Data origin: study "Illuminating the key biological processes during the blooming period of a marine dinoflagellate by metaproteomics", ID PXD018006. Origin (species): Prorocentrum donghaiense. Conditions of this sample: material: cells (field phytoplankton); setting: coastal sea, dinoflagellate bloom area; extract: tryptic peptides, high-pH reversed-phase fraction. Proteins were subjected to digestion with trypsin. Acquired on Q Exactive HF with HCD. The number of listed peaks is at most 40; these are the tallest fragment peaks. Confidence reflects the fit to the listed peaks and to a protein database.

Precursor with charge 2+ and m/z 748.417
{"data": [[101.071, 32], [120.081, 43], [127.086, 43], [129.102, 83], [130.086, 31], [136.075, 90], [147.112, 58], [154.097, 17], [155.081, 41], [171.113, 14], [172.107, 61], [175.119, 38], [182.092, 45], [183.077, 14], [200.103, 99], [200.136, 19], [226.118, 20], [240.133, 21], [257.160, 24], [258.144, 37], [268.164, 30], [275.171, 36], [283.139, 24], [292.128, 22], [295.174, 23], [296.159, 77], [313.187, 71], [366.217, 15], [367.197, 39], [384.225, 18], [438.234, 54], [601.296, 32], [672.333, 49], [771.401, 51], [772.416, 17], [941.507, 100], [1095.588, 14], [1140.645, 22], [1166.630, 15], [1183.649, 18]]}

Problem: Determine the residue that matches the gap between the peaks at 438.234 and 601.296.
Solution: Observed 163.062, residue mass 163.063, matched to tyrosine (Y).

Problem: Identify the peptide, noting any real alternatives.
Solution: QAIAK[Carbamyl]GIVAYYQK
Posterior probability: 0.90

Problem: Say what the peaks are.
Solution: {"941.507": "y8", "200.103": "b2", "136.075": "imm. Y", "129.102": "y1-H2O", "296.159": "b3-NH3", "313.187": "b3", "172.107": "a2", "147.112": "y1", "438.234": "y3", "771.401": "y6", "672.333": "y5", "182.092": "b2-H2O", "367.197": "b4-NH3", "258.144": "y2-NH3", "275.171": "y2", "101.071": "a1", "601.296": "y4", "130.086": "y1-NH3", "257.160": "y2-H2O", "295.174": "b3-H2O", "292.128": "YQ internal", "384.225": "b4", "1183.649": "y10", "366.217": "b4-H2O", "171.113": "GI internal", "1095.588": "y9-NH3", "183.077": "b2-NH3"}

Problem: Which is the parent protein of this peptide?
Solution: PDZ domain-containing protein (PCOR1329_LOCUS12230, A0ABN9QIG8, Prorocentrum cordatum), residues 91 to 103 (not unique: other genes encoding it, 2).

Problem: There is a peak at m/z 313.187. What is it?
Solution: The annotation at m/z 313.187 is b3, which stands for the first 3 residues (QAI), charge 1+.

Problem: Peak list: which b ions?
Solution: b2, b3 and b4.

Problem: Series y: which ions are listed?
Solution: y1, y2, y3, y4, y5, y6, y8 and y10.